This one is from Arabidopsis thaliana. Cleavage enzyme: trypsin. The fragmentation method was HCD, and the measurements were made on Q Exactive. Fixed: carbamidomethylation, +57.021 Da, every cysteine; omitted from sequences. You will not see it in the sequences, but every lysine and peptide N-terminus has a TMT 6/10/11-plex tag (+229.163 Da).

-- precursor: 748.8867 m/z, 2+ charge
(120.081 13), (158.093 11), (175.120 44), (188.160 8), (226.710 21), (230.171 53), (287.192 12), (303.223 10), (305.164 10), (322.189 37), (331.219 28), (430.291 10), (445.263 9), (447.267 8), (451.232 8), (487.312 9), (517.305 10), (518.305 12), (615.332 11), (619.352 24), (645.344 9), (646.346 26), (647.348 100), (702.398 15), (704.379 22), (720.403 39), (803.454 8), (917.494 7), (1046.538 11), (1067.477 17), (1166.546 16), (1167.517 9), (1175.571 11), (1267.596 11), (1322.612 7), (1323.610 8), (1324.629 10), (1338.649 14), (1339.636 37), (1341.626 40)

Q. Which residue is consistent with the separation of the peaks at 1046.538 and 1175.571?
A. gap=129.033; residue=glutamate (E); residue mass=129.043

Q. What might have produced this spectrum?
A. TVGSQTNEEFR [99%]

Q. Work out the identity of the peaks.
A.
120.081,imm(F)
158.093,y1-NH3
175.120,y1
230.171,whole tag
303.223,a1
305.164,y2-NH3
322.189,y2
331.219,b1
430.291,b2
451.232,y3
487.312,b3
702.398,b5
803.454,b6
917.494,b7
1046.538,b8
1067.477,y9
1166.546,y10
1175.571,b9

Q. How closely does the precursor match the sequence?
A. The calculated value is m/z 748.8808, and the resulting error is +7.9 ppm.

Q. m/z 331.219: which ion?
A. Peak at m/z 331.219, assigned b1: the first residue (T), charge 1+.